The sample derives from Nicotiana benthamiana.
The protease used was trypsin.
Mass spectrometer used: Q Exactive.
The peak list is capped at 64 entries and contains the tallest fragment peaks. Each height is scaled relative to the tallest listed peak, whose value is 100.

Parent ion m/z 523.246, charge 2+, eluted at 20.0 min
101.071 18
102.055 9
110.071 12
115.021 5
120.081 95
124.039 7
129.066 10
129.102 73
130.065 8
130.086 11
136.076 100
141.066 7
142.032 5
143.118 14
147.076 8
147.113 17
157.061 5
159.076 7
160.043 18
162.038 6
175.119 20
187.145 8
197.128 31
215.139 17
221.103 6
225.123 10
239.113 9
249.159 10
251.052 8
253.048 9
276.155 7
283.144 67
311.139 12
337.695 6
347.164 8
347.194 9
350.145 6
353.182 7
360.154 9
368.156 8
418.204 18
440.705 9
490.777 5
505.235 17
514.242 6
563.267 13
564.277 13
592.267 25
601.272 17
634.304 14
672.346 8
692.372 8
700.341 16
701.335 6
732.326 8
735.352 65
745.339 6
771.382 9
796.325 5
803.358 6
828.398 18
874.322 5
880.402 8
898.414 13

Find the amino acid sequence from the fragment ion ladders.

Precursor: m/z 523.246; charge: 2+; neutral mass: 1044.477 Da.

y ladder as read from the C-terminus, with water plus a proton (19.018) as the base:
y1 147.113: +128.095 = K
y2 276.155: +129.042 = E
y3 347.194: +71.039 = A
y5 563.267: +216.073 = a gap that fits D + T, or E + S (order open)
y6 634.304: +71.037 = A
y7 735.352: +101.048 = T
y8 898.414: +163.062 = Y
From: last y ion; to: whole peptide (MH+); difference: 147.07 = F

Combined: FYTA<216.073>AEK. These steps give only the mass of each gap.

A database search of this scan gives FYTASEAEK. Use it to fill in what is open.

Gap 216.073 -> SE (216.075)
Total: 1044.476 Da calculated, 1044.477 Da from the precursor.

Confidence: 99%
Marked peaks:
102.055: E immonium
120.081: F immonium
129.102: y1-H2O
130.086: y1-NH3
136.076: Y immonium
141.066: internal AS-H2O
147.113: y1
159.076: internal AS
276.155: y2
283.144: a2
311.139: b2
347.194: y3
440.705: y8-H2O^2
514.242: prec-H2O^2
563.267: y5
634.304: y6
735.352: y7
880.402: y8-H2O
898.414: y8